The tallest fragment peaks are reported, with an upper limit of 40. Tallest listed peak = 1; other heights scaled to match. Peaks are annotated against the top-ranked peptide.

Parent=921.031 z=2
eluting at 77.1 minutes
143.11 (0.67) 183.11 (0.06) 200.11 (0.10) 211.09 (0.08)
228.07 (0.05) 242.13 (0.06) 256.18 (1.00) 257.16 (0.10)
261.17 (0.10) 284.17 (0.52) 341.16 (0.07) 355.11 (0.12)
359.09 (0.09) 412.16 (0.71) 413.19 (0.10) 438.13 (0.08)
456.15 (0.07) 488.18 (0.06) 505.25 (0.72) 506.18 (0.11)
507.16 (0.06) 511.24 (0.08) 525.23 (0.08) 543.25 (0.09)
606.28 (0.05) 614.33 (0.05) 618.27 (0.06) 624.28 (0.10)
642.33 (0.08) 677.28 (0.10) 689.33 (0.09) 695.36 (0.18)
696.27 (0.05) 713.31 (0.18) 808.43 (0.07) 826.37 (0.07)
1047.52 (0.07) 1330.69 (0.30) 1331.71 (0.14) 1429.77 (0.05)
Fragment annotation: 228.07: a3, 256.18: b3, 284.17: y2, 355.11: b4, 412.16: y3, 413.19: y3 iso1, 505.25: b6-18, 506.18: b6-18 iso1, 511.24: y4, 1330.69: b14, 1331.71: b14 iso1, 1429.77: b15
Best candidate: LAAVAPRVGGIHTSVQHK, very weak or ARPSPSVIKKPSGSSSKK, very weak
More than one sequence is compatible with the scan.
Measured neutral mass: 1840.047 Da

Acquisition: The proteins were cleaved with trypsin. The data were collected using HCD fragmentation. Fragment tolerance: 0.5 m/z.